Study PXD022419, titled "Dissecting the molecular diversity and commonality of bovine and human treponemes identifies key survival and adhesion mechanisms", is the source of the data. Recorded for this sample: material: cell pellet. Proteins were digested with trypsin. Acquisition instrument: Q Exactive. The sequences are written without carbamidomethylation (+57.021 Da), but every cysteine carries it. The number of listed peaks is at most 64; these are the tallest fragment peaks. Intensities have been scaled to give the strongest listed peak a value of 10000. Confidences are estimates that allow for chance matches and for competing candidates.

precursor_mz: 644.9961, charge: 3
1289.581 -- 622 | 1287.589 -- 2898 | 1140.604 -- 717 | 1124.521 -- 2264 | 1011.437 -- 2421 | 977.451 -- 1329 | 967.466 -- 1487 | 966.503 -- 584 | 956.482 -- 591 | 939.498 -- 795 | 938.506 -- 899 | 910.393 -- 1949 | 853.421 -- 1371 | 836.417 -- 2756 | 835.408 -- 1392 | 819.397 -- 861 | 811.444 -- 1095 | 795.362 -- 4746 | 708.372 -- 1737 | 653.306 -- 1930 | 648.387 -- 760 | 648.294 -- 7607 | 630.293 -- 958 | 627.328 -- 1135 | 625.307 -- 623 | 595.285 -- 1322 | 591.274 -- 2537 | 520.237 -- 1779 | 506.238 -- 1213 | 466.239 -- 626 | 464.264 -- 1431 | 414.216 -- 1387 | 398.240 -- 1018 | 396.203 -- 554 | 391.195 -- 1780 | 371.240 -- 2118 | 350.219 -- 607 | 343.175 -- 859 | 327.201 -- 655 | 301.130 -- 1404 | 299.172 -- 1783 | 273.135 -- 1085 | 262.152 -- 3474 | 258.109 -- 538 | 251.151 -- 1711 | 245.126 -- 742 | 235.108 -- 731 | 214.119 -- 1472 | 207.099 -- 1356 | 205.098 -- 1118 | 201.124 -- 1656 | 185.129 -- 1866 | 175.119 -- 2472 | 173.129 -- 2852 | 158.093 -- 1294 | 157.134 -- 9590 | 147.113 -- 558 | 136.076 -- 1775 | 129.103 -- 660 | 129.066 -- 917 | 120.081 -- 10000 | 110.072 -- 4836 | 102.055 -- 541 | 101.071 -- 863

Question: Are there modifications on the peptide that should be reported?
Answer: No modification to report.

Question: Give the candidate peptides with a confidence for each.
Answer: RADYFLSLMQIEQYR, near certain

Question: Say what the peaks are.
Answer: 120.08 (immonium F), 836.42 (y6), 175.12 (y1), 653.31 (b5), 136.08 (immonium Y), 708.37 (y5), 967.47 (y7), 835.41 (b7-H2O), 853.42 (b7), 595.29 (y4), 158.09 (y1-NH3), 506.24 (b4), 938.51 (a8), 101.07 (immonium Q), 819.40 (y6-NH3), 343.18 (b3), 466.24 (y3), 625.31 (a5), 966.50 (b8), 102.06 (immonium E)
Likely interfering peptide: AINVLHYLTDFGAEESR (3+, m/z 645.66): 185.13 (b2), 262.15 (y2), 299.17 (b3), 391.20 (y3), 398.24 (b4), 520.24 (y4), 591.27 (y5), 648.29 (y6), 648.39 (b6), 795.36 (y7), 811.44 (b7), 910.39 (y8), 1011.44 (y9), 1124.52 (y10), 1140.60 (b10), 1287.59 (y11)